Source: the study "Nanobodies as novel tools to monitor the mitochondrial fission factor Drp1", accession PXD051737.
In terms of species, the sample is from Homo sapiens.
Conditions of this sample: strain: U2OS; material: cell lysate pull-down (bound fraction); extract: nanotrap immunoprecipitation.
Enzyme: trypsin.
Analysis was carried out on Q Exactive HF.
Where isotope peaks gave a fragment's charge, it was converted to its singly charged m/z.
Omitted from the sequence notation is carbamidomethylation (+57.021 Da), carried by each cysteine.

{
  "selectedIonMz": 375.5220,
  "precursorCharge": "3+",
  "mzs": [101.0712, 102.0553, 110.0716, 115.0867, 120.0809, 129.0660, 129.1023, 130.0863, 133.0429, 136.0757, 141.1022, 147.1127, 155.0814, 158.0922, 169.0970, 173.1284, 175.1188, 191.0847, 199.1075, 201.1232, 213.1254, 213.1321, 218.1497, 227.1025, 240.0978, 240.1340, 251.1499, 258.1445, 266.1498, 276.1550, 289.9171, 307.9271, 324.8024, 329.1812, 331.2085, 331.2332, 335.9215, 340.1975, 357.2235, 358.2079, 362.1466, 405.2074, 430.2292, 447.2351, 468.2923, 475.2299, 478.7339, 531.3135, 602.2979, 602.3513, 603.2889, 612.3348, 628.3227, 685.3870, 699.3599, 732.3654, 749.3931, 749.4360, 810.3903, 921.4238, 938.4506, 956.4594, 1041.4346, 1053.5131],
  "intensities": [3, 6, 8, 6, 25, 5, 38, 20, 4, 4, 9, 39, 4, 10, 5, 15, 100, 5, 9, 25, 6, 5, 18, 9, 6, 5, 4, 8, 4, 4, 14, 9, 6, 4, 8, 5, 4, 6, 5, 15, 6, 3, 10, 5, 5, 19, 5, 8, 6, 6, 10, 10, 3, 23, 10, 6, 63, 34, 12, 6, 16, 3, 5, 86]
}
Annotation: 147.1127 y1; 218.1497 y2; 331.2332 y3; 468.2923 y4; 628.3227 y5; 699.3599 y6; 956.4594 y8; 478.7339 y8 2+; 1053.5131 y9; 169.0970 b2; 129.1023 y1-H2O; 130.0863 y1-NH3; 201.1232 y2-NH3; 810.3903 y7-NH3; 938.4506 y8-H2O; 141.1022 a2; 101.0712 immonium Q; 102.0553 immonium E; 110.0716 immonium H; 133.0429 immonium C(cam)
Putative peptide: APEQACHLAK
Confidence: 99%
Mods: only the fixed ones
Theoretical neutral mass: 1123.5444 Da
Error: -0.2 ppm
Matched intensity: 38%
Bonds covered: 8 of 9
Peptide ends: one end was not made by the enzyme
Order taken from the database: E3-Q4